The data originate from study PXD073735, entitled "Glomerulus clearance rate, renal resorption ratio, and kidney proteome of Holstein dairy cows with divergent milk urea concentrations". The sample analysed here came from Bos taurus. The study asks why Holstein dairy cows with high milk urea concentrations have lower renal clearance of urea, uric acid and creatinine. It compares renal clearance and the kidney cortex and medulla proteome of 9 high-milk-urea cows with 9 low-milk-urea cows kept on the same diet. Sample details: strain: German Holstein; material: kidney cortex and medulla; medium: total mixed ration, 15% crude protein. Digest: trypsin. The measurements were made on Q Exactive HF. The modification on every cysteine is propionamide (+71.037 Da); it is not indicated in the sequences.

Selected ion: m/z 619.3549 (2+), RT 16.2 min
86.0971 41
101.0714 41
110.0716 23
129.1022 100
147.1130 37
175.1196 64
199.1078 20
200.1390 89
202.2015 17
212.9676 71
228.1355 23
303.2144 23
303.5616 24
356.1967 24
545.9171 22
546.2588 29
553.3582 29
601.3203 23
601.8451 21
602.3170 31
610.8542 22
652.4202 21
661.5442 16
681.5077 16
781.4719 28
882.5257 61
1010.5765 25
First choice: NLQTEVIHRK 0.99
Chemical formula: C53H92N18O16
Calculated mass: 1236.6939 Da
Error: +1.1 ppm
Share of listed intensity explained: 60%
Bond coverage: 7 of 9
Protein: Peroxisomal acyl-coenzyme A oxidase 1 (ACOX1, Q3SZP5)
Location: 501-510
Species: Bos taurus
Precursor neutral mass: 1236.695 Da
Order not shown by the fragments: N1-L2, I7-H8
Fragment ions:
| m/z | ion |
|---|---|
| 147.1130 | y1 |
| 303.2144 | y2 |
| 553.3582 | y4 |
| 652.4202 | y5 |
| 781.4719 | y6 |
| 882.5257 | y7 |
| 1010.5765 | y8 |
| 228.1355 | b2 |
| 356.1967 | b3 |
| 129.1022 | y1-H2O |
| 200.1390 | a2 |
| 86.0971 | imm(L/I) |
| 101.0714 | imm(Q) |
| 110.0716 | imm(H) |